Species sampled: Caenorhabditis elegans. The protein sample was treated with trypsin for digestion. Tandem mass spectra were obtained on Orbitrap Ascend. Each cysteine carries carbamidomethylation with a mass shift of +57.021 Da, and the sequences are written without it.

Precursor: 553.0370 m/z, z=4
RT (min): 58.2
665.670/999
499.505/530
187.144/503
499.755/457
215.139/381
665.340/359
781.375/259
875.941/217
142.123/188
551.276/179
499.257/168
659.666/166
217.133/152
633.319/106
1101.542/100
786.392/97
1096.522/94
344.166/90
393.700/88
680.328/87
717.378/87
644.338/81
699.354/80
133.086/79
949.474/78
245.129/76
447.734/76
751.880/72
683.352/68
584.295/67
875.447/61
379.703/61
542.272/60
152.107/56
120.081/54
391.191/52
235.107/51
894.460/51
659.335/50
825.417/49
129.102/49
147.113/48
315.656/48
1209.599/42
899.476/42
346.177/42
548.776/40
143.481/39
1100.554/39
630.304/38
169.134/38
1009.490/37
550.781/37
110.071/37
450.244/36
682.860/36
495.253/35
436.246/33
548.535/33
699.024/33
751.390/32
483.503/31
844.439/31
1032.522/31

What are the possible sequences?
ITPFTFHGVISN(+0.98)ITEM(+15.99)KEK
Confidence: near certain

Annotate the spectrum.
- 665.670: y17(3+)
- 499.505: y17(4+)
- 187.144: a2
- 499.755: y17(4+) 13C
- 215.139: b2
- 781.375: y6
- 875.941: y15(2+)
- 217.133: internal PF-28
- 633.319: y16(3+)
- 1096.522: y9
- 680.328: y5
- 717.378: y6-64
- 699.354: y18(3+)
- 949.474: y16(2+)
- 245.129: internal PF
- 447.734: y7(2+)
- 751.880: y13(2+)
- 683.352: y12(2+)
- 584.295: y15(3+)
- 120.081: immonium F
- 391.191: y6(2+)
- 894.460: y7
- 825.417: y14(2+)
- 129.102: y1-18
- 147.113: y1
- 1209.599: y10
- 346.177: internal TPF
- 548.776: parent-17(4+)
- 630.304: internal PFTFH
- 1009.490: y8
- 110.071: immonium H
- 548.535: parent-18(4+)
- 844.439: b7
- 1032.522: y9-64